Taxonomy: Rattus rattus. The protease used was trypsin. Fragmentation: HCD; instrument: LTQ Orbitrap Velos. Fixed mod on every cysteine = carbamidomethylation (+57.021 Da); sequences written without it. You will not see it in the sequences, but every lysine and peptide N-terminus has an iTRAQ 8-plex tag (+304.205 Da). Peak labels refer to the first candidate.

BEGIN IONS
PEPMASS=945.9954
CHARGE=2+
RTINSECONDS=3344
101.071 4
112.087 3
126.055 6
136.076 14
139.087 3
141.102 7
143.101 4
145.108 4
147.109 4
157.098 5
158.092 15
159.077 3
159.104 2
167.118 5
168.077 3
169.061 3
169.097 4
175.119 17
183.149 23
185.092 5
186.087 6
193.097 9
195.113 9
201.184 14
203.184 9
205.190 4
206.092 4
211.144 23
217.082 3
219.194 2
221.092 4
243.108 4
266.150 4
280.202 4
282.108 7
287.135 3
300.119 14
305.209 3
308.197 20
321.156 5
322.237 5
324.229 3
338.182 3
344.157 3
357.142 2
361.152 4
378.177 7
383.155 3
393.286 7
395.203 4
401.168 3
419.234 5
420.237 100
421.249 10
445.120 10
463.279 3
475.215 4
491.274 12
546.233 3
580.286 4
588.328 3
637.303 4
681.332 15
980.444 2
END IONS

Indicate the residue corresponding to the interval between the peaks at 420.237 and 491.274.
Measured gap 71.037 versus residue mass 71.037: a match to alanine (A).

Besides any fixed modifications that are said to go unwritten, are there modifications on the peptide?
No, none.

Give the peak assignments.
175.12  y(1)
338.18  y(2)
395.20  y(3)
580.29  y(5)
681.33  y(6)
980.44  y(9)
420.24  b(1)
491.27  b(2)
588.33  b(3)
158.09  y(1)-NH3
321.16  y(2)-NH3
378.18  y(3)-NH3
463.28  a(2)
141.10  int(AP-CO)
157.10  int(PS-CO)
159.08  int(TG)
167.12  int(PP-CO)
169.10  int(AP)
183.15  int(PL-CO)
185.09  int(PS)
186.09  int(GQ)
193.10  int(GY-CO)
195.11  int(PP)
211.14  int(PL)
217.08  int(DT)
221.09  int(GY)
243.11  int(GQG)
266.15  int(APP)
282.11  int(PSD-H2O)
287.14  int(TGQ)
300.12  int(PSD)
308.20  int(PPL)
324.23  int(PLL)
344.16  int(TGQG)
401.17  int(PSDT)
101.07  immonium Q
112.09  immonium R-NH3
136.08  immonium Y
305.21  tag ion

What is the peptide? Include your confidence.
DAPPLLPSDTGQGYR
Estimated probability: 0.99

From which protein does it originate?
DNA methyltransferase 1-associated protein 1 (Dmap1, F7FQE3, Rattus norvegicus), residues 67 to 81.